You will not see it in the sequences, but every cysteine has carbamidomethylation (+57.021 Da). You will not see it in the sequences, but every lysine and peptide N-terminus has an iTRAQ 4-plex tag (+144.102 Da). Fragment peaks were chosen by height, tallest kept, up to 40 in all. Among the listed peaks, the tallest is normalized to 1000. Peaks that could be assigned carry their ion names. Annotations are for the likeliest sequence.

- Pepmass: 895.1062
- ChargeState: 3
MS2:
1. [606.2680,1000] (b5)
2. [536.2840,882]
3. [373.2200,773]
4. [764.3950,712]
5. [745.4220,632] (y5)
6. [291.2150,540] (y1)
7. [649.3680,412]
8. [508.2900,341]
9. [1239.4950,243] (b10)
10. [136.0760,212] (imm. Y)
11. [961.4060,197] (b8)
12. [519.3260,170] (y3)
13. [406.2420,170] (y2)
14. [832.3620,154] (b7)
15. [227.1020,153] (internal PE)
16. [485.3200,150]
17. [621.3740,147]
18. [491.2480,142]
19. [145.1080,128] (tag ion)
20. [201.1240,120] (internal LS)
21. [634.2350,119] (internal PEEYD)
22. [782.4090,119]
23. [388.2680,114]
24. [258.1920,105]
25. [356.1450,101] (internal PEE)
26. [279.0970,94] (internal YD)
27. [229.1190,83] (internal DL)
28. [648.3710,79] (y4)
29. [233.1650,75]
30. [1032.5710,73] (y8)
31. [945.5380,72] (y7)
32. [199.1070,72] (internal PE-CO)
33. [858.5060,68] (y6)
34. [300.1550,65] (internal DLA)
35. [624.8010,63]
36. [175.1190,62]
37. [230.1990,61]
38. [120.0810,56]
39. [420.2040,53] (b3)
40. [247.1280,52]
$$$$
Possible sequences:
- GMSADPEEYDLADLSSLPEIDK (90%)
Chemical formula: C110[13C]6H183N25[15N]2O43S
Calculated mass: 2682.2826 Da
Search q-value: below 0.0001
From protein: NADPH--cytochrome P450 reductase (Por, P37040)
Protein's organism: Mus musculus
Neutral mass: 2682.297 Da

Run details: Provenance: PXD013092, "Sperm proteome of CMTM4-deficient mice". This one is from Mus musculus. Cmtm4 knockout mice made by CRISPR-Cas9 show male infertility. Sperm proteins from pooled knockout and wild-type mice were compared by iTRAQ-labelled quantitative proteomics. Experimental condition: material: sperm; itraq mix: Cmtm4 knockout and wild type. Proteolysis: trypsin. Instrument | Q Exactive.